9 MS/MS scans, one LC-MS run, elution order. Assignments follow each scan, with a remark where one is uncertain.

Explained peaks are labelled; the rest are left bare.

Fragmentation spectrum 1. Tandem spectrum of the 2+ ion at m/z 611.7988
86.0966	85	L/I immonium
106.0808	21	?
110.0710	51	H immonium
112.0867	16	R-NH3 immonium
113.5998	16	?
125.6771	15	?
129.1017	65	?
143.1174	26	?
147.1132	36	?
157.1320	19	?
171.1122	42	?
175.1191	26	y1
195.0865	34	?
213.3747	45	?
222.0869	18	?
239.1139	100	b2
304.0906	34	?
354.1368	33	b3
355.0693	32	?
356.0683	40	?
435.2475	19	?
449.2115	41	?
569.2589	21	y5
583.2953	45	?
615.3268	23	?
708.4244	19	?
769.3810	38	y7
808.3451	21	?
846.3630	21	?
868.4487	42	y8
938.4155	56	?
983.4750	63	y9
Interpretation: THDVSISGSYR via the M+1 peak, near certain
Bond coverage: 5 of 10 | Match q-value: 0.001 | Residues the ladder does not order: T1-H2, S5-I6, S7-Y10

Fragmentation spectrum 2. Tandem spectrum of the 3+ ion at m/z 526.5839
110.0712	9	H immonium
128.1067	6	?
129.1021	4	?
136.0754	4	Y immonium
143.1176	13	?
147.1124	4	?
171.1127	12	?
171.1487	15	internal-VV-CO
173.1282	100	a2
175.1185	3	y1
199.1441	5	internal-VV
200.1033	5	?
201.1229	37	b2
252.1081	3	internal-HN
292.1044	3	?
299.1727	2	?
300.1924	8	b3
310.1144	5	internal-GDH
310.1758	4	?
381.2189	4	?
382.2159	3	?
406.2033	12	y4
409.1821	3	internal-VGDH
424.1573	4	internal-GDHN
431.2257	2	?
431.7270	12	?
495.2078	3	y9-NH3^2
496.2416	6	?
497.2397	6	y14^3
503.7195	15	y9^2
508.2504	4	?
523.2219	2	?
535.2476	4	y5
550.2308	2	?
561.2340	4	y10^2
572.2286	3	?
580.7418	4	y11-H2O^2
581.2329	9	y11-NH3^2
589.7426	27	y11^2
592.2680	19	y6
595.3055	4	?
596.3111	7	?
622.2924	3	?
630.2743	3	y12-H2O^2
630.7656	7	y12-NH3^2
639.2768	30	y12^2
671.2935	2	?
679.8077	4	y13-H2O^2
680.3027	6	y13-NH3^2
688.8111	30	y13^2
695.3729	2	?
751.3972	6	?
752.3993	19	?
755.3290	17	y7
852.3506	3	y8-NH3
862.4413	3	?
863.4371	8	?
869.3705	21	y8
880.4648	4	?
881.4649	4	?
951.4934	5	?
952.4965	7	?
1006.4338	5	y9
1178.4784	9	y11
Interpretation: SIVVGDHNYGEGSSR via the M+1 peak, near certain
Bond coverage: 12 of 14 | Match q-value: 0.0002 | Residues the ladder does not order: G12-S14

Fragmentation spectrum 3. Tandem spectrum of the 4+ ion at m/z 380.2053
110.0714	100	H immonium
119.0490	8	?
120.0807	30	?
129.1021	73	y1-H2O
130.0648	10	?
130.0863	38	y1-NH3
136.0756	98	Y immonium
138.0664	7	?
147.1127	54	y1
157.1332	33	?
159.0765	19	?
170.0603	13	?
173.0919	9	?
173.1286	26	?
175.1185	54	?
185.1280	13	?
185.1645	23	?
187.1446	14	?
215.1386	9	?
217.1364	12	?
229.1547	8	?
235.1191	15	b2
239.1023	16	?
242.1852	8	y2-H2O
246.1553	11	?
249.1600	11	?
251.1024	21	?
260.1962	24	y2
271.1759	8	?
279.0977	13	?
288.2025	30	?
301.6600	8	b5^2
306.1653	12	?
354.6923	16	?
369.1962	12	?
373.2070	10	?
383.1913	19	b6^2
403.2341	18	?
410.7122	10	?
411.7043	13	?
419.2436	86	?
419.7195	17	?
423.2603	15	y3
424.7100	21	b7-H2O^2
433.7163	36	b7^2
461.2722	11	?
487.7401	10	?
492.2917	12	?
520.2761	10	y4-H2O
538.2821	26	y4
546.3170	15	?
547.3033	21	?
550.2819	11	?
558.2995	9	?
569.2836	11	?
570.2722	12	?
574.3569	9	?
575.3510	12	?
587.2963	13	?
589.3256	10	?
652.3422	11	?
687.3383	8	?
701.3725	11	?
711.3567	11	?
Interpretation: HPNRPYTLDYIK via the M+1 peak, near certain
Bond coverage: 8 of 11 | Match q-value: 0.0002 | Residues the ladder does not order: H1-P2, N3-P5

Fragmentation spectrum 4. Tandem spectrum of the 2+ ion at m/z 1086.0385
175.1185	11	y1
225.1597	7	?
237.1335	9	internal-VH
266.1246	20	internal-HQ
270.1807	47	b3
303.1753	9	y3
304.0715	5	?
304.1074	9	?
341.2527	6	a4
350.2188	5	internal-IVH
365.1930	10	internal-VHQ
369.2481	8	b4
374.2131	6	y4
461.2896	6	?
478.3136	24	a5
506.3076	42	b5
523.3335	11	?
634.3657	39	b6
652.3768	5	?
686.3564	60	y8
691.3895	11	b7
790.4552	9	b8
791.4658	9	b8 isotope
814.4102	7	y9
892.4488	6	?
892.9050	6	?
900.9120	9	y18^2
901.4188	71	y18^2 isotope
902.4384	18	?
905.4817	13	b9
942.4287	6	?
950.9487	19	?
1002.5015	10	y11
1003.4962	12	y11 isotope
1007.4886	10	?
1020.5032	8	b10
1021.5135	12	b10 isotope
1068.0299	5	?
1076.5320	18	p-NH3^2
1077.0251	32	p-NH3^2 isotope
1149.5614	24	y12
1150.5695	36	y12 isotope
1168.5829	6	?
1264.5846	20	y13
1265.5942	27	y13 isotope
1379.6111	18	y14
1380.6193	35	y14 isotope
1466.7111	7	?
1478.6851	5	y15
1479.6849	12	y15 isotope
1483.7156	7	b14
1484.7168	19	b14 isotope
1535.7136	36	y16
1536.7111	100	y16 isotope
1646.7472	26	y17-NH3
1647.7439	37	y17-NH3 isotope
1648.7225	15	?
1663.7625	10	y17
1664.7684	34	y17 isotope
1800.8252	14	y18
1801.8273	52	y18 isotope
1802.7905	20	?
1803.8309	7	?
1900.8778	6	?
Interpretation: GVIVHQGVDDFTSQPSGAAGAR via the M+2 peak, near certain
Bond coverage: 14 of 21 | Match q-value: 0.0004 | Residues the ladder does not order: G1-I3, T12-S13, P15-A18, G20-A21

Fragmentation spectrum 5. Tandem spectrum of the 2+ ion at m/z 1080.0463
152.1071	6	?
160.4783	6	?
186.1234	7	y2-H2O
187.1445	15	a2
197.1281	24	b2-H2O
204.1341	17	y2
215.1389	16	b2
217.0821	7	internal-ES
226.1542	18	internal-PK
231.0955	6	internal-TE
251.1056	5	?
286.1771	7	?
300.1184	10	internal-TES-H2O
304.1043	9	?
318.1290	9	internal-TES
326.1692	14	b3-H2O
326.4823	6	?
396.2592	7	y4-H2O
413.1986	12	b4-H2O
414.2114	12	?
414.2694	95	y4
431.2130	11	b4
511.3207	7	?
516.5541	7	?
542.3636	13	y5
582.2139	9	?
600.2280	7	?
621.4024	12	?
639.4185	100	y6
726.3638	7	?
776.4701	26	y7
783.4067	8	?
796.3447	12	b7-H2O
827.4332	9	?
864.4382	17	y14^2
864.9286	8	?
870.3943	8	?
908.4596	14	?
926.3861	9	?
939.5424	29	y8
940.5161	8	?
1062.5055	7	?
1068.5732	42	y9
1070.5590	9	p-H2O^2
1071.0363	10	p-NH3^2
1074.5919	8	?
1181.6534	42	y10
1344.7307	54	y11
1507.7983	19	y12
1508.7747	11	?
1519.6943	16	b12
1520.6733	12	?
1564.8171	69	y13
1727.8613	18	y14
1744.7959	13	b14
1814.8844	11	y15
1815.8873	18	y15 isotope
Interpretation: LTESYGYYIEYHPKPLGK via the M+1 peak, near certain
Bond coverage: 14 of 17 | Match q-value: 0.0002 | Residues the ladder does not order: L1-T2, P15-L16, G17-K18

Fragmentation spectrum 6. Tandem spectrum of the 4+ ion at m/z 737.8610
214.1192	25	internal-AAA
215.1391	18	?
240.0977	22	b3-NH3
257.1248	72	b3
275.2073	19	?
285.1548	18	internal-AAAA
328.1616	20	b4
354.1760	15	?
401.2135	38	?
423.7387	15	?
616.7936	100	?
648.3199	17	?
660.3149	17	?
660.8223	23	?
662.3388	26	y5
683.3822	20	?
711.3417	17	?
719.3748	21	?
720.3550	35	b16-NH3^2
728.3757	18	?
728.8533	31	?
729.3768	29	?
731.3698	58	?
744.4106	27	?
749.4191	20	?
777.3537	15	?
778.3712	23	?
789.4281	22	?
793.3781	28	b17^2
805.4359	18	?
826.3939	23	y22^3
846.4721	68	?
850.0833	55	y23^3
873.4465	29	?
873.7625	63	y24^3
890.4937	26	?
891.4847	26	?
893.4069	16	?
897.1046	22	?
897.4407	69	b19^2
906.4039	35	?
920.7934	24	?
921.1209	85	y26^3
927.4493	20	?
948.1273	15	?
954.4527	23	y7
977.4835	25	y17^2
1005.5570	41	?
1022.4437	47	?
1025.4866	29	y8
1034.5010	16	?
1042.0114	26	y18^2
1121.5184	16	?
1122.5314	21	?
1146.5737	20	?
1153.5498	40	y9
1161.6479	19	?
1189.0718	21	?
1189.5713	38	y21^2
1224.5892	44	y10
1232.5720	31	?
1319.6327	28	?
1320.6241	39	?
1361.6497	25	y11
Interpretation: NAAAAAVSAHEVGHAVQ(deam)HAQAYEWLGMR via the M+2 peak, toss-up; else NAAAAAVSAHEVGHAVQHAQAYEWLGMR via the M+3 peak, long shot

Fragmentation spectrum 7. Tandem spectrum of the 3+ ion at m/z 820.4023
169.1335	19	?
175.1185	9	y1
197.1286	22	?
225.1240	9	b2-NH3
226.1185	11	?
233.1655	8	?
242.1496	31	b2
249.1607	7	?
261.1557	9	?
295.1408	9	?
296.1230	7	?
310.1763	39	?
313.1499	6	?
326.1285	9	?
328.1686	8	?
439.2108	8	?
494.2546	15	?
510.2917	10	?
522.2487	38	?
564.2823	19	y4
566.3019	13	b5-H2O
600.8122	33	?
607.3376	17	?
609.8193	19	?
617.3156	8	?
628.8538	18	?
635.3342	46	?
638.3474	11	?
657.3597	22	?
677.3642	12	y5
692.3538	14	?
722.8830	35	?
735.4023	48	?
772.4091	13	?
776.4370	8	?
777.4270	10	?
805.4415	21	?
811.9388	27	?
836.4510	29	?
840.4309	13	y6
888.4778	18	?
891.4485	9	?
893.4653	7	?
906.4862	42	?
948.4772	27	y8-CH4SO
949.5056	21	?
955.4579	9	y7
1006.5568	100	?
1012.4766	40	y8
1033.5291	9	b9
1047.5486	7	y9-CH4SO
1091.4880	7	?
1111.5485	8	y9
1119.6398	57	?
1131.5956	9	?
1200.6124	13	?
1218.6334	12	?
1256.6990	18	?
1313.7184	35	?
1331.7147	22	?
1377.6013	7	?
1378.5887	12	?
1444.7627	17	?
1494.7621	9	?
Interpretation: IQLNDKFSSPSEVGDYILM(ox)ER via the M+2 peak, very likely
Bond coverage: 9 of 20 | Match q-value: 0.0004 | Residues the ladder does not order: I1-Q2, L3-S9, P10-E12, L18-E20

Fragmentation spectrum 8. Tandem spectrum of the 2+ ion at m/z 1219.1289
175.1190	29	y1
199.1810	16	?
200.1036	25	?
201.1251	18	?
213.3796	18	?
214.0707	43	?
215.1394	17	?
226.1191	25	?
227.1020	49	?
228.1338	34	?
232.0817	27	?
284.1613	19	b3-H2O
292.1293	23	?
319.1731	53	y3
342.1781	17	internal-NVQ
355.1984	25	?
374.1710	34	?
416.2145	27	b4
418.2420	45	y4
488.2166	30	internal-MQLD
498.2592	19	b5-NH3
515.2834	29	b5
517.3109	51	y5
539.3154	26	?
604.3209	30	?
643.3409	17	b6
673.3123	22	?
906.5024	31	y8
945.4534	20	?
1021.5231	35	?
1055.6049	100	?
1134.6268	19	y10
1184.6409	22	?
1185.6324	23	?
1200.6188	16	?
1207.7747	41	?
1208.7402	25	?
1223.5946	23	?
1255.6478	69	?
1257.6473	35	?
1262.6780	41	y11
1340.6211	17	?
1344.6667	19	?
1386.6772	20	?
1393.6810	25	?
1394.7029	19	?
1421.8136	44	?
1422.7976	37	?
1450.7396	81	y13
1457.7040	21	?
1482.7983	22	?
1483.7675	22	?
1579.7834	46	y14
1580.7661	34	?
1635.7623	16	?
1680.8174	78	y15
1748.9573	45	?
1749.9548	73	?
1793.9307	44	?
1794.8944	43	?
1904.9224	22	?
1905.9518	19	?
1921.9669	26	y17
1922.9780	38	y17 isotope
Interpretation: STINVQLTEGMQLDEFIVVGSR via the M+1 peak, near certain
Bond coverage: 13 of 21 | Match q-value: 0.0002 | Residues the ladder does not order: S1-N4, G10-M11, L13-D14, E15-I17, G20-S21

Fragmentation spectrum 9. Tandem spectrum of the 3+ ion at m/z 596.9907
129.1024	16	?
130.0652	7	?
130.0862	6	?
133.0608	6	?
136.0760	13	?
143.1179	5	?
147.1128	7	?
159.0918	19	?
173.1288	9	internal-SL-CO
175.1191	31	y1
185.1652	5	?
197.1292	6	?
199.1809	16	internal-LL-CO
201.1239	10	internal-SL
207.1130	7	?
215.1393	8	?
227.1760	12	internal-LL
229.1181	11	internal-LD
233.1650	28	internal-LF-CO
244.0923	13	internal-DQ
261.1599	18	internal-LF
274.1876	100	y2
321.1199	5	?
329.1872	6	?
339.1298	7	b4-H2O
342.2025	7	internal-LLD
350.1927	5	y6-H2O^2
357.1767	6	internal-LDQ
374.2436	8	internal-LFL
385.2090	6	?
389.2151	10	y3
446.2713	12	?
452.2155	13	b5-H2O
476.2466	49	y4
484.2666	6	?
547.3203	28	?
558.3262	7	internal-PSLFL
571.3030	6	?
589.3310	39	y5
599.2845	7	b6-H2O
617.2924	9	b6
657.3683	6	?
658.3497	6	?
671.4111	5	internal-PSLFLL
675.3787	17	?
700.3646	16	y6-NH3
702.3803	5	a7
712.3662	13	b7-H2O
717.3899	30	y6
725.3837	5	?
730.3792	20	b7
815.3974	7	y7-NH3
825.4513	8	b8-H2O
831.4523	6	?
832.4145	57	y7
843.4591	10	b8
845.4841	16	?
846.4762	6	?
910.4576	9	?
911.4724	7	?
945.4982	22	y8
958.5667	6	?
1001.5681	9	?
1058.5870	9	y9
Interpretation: DGPSLFLLLDQLSDVR via the M+1 peak, near certain
Bond coverage: 10 of 15 | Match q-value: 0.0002 | Residues the ladder does not order: D1-F6

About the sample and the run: organism=Maribacter sp. MAR_2009_72. Cells pelleted, bead-beating lysis, short SDS-PAGE run, in-gel trypsin digestion, C18 desalting; EASY-nLC 1200 with self-packed C18 column, 85 min gradient, Q Exactive HF data-dependent top 15 acquisition, label-free quantification. Conditions of this sample: strain: MAR_2009_72 (DSM 29384); material: cells; medium: HaHa_100V with 0.3 g/L casamino acids; treatment: galactose; dose: 2 g/L; time: harvest at OD600 0.25. Protease for the digest: trypsin. Fragment spectra were generated by HCD and measured on Q Exactive HF.